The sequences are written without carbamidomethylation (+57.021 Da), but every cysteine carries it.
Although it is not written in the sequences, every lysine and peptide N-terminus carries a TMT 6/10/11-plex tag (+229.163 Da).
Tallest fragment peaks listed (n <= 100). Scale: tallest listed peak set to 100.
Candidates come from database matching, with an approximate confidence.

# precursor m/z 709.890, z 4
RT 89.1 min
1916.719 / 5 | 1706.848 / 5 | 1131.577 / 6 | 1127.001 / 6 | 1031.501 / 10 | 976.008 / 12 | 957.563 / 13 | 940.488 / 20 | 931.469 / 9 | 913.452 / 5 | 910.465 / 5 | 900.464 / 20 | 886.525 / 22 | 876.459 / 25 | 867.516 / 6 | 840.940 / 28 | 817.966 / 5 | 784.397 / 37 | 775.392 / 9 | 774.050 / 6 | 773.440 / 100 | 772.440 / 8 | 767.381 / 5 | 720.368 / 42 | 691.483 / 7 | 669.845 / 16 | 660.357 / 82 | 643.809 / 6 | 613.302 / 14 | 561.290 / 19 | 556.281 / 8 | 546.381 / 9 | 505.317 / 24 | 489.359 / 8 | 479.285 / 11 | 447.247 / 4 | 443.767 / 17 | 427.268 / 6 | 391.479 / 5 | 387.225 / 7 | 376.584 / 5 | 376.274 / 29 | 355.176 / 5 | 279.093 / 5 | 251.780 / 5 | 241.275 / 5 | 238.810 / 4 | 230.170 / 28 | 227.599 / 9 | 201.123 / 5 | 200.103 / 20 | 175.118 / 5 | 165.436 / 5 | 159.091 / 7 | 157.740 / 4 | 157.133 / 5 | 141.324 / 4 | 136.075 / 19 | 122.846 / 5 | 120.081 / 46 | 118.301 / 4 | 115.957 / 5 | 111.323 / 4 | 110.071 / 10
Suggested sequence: EMAVLIAQALQTINYGRDDEK - very strong
Modifications: only the fixed ones
Chemical formula: C118[13C]8H208N30[15N]2O39S
Theoretical neutral mass: 2835.5206 Da
Share of listed intensity explained: 64%
Bonds covered: 14 of 20
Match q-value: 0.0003
Taxon: Mus musculus
Stretches of unproven order: E1-A3, Y15-D19
Assigned peaks:
| m/z | ion |
|---|---|
| 773.440 | b5 |
| 660.357 | b4 |
| 720.368 | y10^2 |
| 784.397 | y11^2 |
| 376.274 | y1 |
| 230.170 | cleaved tag |
| 840.940 | y12^2 |
| 876.459 | y13^2 |
| 505.317 | y2 |
| 886.525 | b6 |
| 940.488 | y14^2 |
| 200.103 | internal AQ |
| 561.290 | b3 |
| 136.075 | imm(Y) |
| 669.845 | y9^2 |
| 613.302 | y8^2 |
| 957.563 | b7 |
| 976.008 | y15^2 |
| 931.469 | y6-NH3 |
| 775.392 | y11-H2O^2 |
| 556.281 | y7^2 |

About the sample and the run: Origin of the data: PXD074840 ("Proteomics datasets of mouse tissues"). Source organism: Mus musculus. Experimental condition: strain: C57BL/6N; sex: male and female mixed in TMT set. Digestion of the proteins employed trypsin. Instrument: Orbitrap Exploris 240, HCD.